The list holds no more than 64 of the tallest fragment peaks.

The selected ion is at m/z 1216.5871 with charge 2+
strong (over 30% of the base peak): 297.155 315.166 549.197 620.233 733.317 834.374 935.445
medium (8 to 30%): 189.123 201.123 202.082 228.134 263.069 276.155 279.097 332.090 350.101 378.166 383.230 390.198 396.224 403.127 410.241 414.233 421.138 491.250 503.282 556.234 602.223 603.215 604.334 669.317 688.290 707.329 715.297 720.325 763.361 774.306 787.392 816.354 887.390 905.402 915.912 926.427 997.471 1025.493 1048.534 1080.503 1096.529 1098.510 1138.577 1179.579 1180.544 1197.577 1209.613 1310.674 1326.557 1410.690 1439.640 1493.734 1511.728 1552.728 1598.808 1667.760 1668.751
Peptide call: DM[+31.9898]SAQALTAYNQLLDYVINSLG
ID confidence: outside chance, 30%
Runners-up: none of these (favoured, 70%)
Observed mass: 2431.160 Da
Identified fragments:
503.282: y5
390.198: y4
1668.751: b15 iso1
1439.640: b13
1667.760: b15
1326.557: b12
276.155: y3
1552.728: b14
189.123: y2

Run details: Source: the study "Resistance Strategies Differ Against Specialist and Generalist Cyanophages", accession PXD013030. Recorded for this sample: organism: Synechococcus; treatment: cyanophage infection. Cleavage enzyme: trypsin. Run on Q Exactive, fragmented with HCD.